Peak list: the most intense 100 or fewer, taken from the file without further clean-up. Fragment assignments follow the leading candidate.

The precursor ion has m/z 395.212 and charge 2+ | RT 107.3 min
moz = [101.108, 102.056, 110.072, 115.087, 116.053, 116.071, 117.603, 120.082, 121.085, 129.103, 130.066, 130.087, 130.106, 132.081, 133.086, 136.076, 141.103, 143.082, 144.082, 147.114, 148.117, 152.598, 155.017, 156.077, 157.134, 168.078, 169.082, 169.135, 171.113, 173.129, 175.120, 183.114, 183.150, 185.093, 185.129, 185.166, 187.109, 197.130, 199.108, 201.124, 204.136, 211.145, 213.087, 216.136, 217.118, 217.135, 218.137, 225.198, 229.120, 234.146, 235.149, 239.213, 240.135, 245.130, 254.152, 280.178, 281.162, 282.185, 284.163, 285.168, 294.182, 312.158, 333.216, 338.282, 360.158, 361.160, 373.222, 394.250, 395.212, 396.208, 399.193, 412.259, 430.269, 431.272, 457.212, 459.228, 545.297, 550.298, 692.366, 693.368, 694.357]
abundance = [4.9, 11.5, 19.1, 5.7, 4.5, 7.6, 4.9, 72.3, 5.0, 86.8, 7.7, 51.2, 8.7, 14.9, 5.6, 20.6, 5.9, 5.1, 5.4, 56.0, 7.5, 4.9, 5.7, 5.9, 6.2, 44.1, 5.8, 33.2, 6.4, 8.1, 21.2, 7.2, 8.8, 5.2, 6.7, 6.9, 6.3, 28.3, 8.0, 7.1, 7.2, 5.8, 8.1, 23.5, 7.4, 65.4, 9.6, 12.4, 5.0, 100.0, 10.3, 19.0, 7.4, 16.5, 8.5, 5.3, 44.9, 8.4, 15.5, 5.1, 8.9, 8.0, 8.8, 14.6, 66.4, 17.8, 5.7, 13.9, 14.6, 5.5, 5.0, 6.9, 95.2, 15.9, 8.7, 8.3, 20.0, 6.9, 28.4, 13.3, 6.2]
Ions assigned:
147.114,y1
234.146,y2
333.216,y3
430.269,y4
545.297,y5
692.366,y6
245.130,b2
360.158,b3
457.212,b4
129.103,y1-H2O
130.087,y1-NH3
216.136,y2-H2O
217.118,y2-NH3
412.259,y4-H2O
217.135,a2
395.212,precursor^2+
169.135,int. PV-CO
185.093,int. DP-CO
187.109,int. VS
197.130,int. PV
213.087,int. DP
284.163,int. PVS
312.158,int. DPV
399.193,int. DPVS
459.228,int. FDPV
101.108,imm. K
120.082,imm. F
121.085,imm. F isotope
130.106,y1-H2O isotope
148.117,y1 isotope
218.137,a2 isotope
235.149,y2 isotope
285.168,int. PVS isotope
361.160,b3 isotope
431.272,y4 isotope
693.368,y6 isotope
Potential peptides:
  PFDPVSK: 99%
Bond coverage: 6 of 6; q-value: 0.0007; Precursor neutral mass: 788.409 Da; Specificity: one end was not made by the enzyme; Residues whose order the peaks leave open: none

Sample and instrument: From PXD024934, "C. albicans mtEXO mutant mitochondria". Species: Candida albicans. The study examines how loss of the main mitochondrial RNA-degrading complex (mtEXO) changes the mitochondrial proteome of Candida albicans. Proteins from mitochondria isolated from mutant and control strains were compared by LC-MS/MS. Sample conditions: material: isolated mitochondria; extract: FASP trypsin digest. Proteolysis: trypsin. Peptides were fragmented with HCD and the spectra were recorded on LTQ Orbitrap Elite.